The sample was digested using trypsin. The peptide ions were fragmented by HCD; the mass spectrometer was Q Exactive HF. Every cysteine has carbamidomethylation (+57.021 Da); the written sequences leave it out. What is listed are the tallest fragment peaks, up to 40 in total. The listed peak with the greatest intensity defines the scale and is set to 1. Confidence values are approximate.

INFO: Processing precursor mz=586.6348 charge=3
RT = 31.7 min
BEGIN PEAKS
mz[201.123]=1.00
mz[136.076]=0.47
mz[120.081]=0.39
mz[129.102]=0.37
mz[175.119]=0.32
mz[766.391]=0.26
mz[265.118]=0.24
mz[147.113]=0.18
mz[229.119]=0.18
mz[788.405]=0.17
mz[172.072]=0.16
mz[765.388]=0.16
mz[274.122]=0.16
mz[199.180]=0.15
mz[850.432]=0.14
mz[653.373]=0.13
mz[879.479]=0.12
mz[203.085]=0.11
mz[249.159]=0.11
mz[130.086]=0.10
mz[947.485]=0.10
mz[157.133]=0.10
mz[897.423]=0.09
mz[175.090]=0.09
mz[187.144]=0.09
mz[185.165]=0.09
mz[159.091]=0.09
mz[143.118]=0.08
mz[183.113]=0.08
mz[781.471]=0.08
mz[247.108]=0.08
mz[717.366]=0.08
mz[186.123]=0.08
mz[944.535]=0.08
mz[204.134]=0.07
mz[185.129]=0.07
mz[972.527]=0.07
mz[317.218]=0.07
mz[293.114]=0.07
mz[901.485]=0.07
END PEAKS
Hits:
* DLGNVEDAYKEVLHR, very likely
Modifications: none; Formula: C76H120N22O26; Error: +4.6 ppm; Matched intensity: 37%; Bond coverage: 5 of 14; Measured neutral mass: 1756.883 Da
Fragment ions: Imm-Y at 136.076 | y1 at 175.119 | a2 at 201.123 | b2 at 229.119 | y5 at 653.373 | y13^2+ at 765.388 | y6 at 781.471 | y7 at 944.535